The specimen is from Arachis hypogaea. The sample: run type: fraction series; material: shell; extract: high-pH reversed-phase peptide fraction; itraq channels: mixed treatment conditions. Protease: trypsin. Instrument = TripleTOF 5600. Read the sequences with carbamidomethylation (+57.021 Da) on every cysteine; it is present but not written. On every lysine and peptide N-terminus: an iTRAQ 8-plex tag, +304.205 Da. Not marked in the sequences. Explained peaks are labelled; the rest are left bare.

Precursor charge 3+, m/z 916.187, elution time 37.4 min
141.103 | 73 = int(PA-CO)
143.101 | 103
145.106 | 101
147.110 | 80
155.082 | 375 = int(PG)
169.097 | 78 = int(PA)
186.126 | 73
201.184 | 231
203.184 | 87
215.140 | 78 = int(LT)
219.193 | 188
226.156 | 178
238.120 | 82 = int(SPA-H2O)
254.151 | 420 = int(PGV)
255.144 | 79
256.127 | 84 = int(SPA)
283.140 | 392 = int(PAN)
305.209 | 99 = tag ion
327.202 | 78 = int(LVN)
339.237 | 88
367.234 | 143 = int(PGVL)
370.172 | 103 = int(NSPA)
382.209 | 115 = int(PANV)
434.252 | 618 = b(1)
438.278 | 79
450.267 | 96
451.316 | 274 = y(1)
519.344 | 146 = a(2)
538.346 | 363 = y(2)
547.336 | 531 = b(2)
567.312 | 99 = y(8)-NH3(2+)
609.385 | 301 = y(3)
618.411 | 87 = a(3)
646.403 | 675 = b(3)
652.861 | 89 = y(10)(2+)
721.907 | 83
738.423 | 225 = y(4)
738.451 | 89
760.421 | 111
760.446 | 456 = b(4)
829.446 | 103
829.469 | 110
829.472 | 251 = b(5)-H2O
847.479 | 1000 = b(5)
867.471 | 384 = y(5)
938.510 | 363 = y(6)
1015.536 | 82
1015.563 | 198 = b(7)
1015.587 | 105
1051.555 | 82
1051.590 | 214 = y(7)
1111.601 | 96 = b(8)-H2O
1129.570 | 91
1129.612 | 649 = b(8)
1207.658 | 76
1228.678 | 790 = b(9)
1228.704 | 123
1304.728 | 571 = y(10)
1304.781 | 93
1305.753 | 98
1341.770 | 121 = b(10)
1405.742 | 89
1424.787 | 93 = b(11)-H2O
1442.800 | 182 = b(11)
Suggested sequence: ELVNSPANVLTPGVLAEEASK
Assignment confidence: 0.99
Also possible: n/a
Calculated monoisotopic mass: 2745.5374 Da; Intensity explained: 80%; Cleavages seen: 17 of 20; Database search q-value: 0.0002